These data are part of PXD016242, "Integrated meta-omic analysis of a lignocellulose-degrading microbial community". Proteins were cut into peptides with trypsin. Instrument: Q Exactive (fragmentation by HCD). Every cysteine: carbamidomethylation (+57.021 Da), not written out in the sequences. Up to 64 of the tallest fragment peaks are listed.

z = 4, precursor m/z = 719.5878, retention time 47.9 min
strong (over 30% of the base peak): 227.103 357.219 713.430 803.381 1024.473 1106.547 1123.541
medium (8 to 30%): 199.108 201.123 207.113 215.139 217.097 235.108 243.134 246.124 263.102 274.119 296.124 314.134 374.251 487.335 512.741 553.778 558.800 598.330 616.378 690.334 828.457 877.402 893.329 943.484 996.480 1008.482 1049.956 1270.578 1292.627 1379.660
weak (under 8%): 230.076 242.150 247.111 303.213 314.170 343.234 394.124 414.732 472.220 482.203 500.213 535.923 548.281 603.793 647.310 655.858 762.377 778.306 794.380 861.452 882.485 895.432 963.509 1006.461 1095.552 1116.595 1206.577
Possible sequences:
- FDLDRFTEVM[Oxidation]PESWYDDPEIAKR | very high, 99%
Theoretical neutral mass: 2874.3171 Da; Error: +1.7 ppm; Backbone bonds with an ion: 17 of 22; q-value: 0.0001; Organism: Methanothermobacter thermautotrophicus
Interpreted peaks: PE-CO internal at 199.108, EI-CO internal at 215.139, PE internal at 227.103, a2 at 235.108, EI internal at 243.134, SW-CO internal at 246.124, VM[Oxidation] internal at 247.111, b2 at 263.102, SW internal at 274.119, PES-H2O internal at 296.124, y2 at 303.213, PES internal at 314.134, EIA internal at 314.170, y6(2+) at 357.219, y3 at 374.251, YDD internal at 394.124, y7(2+) at 414.732, y4 at 487.335, PESW internal at 500.213, b8(2+) at 512.741, y13(3+) at 535.923, y9(2+) at 553.778, y5 at 616.378, b5 at 647.310, y11(2+) at 690.334, y6 at 713.430, PESWYD internal at 778.306, b6 at 794.380, y13(2+) at 803.381, y7 at 828.457, b7 at 895.432, y8 at 943.484, a8 at 996.480, b8-H2O at 1006.461, b8 at 1024.473, a9 at 1095.552, y9 at 1106.547, b9 at 1123.541, b10-CH4SO at 1206.577, b10 at 1270.578, y10 at 1292.627, y11 at 1379.660